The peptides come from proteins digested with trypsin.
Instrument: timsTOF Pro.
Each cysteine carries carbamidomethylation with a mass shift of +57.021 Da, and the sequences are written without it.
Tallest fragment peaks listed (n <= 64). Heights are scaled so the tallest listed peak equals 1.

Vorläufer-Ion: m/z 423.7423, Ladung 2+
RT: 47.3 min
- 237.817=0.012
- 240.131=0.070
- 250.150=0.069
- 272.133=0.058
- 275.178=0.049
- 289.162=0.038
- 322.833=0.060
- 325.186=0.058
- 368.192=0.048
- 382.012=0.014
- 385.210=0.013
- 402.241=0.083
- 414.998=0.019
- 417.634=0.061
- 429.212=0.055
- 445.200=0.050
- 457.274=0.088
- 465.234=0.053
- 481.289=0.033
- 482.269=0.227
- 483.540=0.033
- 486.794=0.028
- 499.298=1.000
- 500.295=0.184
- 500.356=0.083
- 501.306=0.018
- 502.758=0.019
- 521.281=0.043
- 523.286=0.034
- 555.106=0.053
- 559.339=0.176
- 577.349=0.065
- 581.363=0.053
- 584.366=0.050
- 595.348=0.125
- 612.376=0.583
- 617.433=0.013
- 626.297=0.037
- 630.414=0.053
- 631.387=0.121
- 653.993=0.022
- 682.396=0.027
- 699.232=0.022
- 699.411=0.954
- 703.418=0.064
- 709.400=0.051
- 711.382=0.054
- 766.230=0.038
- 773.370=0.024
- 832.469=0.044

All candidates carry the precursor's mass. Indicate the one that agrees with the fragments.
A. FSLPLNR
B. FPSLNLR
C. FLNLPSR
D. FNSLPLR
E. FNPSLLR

Option: A; peptide: FSLPLNR. Matched b and y ions stand at 6 for A, 2 for B, 1 for C, 1 for D and 1 for E.

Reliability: 99%
Peak assignments: 289.162: y2; 402.241: y3; 499.298: y4; 250.150: y4++; 612.376: y5; 699.411: y6; 272.133: y2-NH3; 385.210: y3-NH3; 482.269: y4-NH3; 595.348: y5-NH3; 682.396: y6-NH3; 325.186: int. PLN